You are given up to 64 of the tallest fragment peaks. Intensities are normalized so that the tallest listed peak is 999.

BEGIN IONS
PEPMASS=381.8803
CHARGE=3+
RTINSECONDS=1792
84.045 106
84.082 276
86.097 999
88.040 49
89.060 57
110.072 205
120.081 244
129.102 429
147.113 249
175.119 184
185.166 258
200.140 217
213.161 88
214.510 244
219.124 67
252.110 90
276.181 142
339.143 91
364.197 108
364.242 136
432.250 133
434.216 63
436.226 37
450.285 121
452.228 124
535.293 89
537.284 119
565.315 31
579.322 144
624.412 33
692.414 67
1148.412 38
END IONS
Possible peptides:
1. HNSLLEFKR [high]
Mods: none
Monoisotopic mass: 1142.6196 Da
Precursor neutral mass: 1142.619 Da
Annotated peaks: 84.045 [imm E-H2O], 84.082 [imm K-NH3], 86.097 [imm L/I], 110.072 [imm H], 120.081 [imm F], 175.119 [y_1], 252.110 [b_2], 339.143 [b_3], 434.216 [b_4-H2O], 450.285 [y_3], 452.228 [b_4], 565.315 [b_5], 692.414 [y_5]

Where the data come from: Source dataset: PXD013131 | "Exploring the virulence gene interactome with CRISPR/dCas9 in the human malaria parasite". Sample source (organism): Plasmodium falciparum 3D7. The study identifies proteins associated with var virulence gene regulatory elements in Plasmodium falciparum by targeting a tagged, catalytically inactive Cas9 to var promoters or introns, cross-linking, and immunoprecipitating chromatin for label-free proteomics. A non-targeted dCas9 strain served as background control, with replicate immunoprecipitations per strain. Recorded for this sample: strain: 3D7. Proteolysis was carried out with trypsin. Recorded with HCD fragmentation (instrument: Q Exactive HF-X).